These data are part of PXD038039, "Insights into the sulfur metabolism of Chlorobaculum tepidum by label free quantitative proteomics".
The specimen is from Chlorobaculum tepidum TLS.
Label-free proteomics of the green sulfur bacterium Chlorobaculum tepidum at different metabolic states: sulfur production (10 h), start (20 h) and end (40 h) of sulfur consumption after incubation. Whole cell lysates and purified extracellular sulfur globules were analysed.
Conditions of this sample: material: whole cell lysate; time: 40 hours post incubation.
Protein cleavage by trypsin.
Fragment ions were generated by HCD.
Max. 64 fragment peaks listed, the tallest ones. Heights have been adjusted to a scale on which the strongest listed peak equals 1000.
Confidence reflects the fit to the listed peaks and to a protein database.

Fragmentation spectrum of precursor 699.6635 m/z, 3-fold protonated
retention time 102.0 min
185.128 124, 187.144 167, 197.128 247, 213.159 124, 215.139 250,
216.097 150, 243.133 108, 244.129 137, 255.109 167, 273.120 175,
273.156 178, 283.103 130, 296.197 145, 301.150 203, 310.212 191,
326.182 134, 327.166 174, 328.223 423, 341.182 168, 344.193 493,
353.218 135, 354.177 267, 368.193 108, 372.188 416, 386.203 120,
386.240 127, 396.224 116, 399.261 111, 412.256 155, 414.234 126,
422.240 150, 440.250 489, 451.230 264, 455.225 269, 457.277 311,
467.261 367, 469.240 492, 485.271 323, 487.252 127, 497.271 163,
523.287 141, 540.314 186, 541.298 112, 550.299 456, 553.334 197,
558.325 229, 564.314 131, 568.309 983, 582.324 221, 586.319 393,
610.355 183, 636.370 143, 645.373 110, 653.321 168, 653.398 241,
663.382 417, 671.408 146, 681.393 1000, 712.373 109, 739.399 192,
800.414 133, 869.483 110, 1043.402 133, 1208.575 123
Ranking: {"EGNLASYGPPHFDHDTLAR": "60%"}
Peaks accounted for: a3 at 273.120 | b3-H2O at 283.103 | y11++ at 653.321 | y6 at 712.373 | y10 at 1208.575